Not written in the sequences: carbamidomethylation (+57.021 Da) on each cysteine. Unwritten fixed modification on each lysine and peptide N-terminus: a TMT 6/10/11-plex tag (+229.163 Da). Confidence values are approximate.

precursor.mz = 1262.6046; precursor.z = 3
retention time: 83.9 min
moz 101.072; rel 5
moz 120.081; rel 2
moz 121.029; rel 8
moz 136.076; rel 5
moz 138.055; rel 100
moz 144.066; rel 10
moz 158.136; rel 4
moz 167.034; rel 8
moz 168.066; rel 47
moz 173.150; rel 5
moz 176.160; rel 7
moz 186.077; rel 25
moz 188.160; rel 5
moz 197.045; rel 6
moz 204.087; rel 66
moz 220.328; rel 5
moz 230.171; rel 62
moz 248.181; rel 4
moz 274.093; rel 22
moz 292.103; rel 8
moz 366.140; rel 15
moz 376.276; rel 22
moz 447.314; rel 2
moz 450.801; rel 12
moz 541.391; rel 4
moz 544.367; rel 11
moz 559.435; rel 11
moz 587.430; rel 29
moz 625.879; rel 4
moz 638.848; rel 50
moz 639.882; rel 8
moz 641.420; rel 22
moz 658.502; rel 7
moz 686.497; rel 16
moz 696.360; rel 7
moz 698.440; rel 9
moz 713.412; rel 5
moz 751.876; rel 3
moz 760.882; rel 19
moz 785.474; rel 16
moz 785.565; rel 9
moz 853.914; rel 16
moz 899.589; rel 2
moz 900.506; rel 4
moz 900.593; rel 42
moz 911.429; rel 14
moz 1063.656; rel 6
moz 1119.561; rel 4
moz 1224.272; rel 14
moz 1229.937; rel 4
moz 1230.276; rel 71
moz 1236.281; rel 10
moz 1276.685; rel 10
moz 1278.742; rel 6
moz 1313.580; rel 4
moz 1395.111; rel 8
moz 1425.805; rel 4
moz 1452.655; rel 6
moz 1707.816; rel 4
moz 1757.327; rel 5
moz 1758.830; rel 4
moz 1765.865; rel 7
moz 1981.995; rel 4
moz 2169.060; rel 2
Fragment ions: 376.276 = y1; 447.314 = y2; 544.367 = y3; 641.420 = y4; 698.440 = y5; 785.474 = y6; 900.506 = y7; 1276.685 = y10; 638.848 = y10(2+); 696.360 = y11(2+); 760.882 = y12(2+); 853.914 = y14(2+); 911.429 = y15(2+); 587.430 = b1; 686.497 = b2; 785.565 = b3; 900.593 = b4; 450.801 = b4(2+); 1063.656 = b5; 1278.742 = b7; 639.882 = b7(2+); 1425.805 = b8; 713.412 = b8(2+); 751.876 = y12-H2O(2+); 1981.995 = b13-H3PO4; 559.435 = a1; 658.502 = a2; 1229.937 = precursor-H3PO4(3+); 101.072 = imm Q; 120.081 = imm F; 136.076 = imm Y; 230.171 = whole tag
Candidates, best first:
1. KVVDYSQFQES[+79.9663]DDADEDYGRDSGPPAK (99%)
PTMs: phosphorylation on S11; Molecular formula: C152[13C]12H249N37[15N]3O60P; Calculated mass: 3784.7714 Da; Mass error: +5.4 ppm; Explained intensity: 47%; Bonds covered: 19 of 26; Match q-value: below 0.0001; Species: Mus musculus; Order taken from the database: S6-Q7, Q9-D12, A14-D15, Y18-R20

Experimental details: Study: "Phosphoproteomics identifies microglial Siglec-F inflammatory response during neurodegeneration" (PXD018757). The sample was prepared from Mus musculus. Experimental condition: method: TMT labelled, phosphopeptide enrichment, LC-MS/MS. The protease here was trypsin. MS2 fragmentation method: HCD.